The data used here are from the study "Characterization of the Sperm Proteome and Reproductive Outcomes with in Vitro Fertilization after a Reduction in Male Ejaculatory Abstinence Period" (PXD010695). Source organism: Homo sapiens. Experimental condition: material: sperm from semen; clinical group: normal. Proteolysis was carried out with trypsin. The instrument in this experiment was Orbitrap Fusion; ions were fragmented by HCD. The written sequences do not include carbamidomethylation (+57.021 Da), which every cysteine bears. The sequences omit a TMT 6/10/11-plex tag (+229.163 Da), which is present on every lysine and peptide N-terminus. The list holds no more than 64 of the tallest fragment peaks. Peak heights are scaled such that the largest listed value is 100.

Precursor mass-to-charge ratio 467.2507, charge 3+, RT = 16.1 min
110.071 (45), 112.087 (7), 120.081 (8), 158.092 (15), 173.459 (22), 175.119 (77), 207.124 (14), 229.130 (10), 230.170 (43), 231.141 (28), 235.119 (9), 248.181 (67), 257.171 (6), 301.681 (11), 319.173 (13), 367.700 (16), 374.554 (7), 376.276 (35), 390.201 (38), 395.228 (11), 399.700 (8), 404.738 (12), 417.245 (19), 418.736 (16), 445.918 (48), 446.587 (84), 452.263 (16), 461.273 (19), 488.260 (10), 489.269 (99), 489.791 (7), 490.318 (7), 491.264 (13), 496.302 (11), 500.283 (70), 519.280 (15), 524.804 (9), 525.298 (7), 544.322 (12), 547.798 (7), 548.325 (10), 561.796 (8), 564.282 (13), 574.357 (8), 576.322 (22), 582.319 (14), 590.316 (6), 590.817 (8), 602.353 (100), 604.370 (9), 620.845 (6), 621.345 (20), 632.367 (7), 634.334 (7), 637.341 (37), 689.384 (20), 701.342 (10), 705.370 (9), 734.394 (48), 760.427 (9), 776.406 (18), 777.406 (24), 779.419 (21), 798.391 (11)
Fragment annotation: {"y1": 175.119, "y3": 417.245, "y4": 564.282, "y5": 701.342, "y6": 798.391, "y6^2": 399.700, "b1": 390.201, "b2": 489.269, "b3": 602.353, "b5^2": 418.736, "y1-17": 158.092, "y4-64": 500.283, "y5-64": 637.341, "y6-64": 734.394, "y6-64^2": 367.700, "a2": 461.273, "a3": 574.357, "prec-64^3": 445.918, "H immonium": 110.071, "R-17 immonium": 112.087, "cleaved tag": 230.170}
Possible sequences:
1. CVLPHM[Oxidation]IER	99%
Modifications: oxidation on M6; Precursor mass error: -0.9 ppm; Bonds covered: 7 of 8; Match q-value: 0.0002; Source protein: Dehydrogenase/reductase SDR family member 7 (DHRS7, Q9Y394); Species: Homo sapiens; Precursor neutral mass: 1398.730 Da; Residues whose order the peaks leave open: I7-E8